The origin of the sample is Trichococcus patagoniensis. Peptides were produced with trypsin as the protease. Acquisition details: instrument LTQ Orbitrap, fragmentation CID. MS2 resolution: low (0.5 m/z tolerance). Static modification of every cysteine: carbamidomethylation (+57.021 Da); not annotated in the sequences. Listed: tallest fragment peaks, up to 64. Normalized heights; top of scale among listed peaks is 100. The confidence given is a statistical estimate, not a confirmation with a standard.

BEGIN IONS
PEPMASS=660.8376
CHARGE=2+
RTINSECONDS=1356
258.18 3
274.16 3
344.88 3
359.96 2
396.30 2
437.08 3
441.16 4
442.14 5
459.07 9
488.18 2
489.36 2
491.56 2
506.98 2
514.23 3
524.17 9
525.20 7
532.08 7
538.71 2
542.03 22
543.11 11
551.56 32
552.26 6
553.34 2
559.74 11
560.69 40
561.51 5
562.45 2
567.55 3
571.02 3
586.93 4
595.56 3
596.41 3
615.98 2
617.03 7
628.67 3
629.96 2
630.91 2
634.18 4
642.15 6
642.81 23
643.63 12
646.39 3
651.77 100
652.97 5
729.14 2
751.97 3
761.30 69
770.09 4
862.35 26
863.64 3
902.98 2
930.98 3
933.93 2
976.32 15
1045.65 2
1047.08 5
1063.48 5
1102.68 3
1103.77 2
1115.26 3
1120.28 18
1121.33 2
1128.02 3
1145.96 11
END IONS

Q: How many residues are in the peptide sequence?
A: 12 residues.

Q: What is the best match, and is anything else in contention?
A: SLGSNTPINM[+31.9898]VR
Reliability: 90%

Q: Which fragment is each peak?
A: 274.16 y2+ | 437.08 y3+ | 761.30 y6+ | 862.35 y7+ | 976.32 y8+ | 1063.48 y9+ | 1120.28 y10+ | 560.69 y10++ | 258.18 b3+ | 459.07 b5+ | 441.16 b5-H2O+ | 442.14 b5-NH3+ | 542.03 b6-H2O+ | 551.56 y4+ or y10-H2O++ | 651.77 precursor-H2O++ | 1121.33 y10+ isotope

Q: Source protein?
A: Small ribosomal subunit protein uS5 (rpsE, A0A2T5IP79), residues 127 to 138.

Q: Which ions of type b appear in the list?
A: b3 and b5.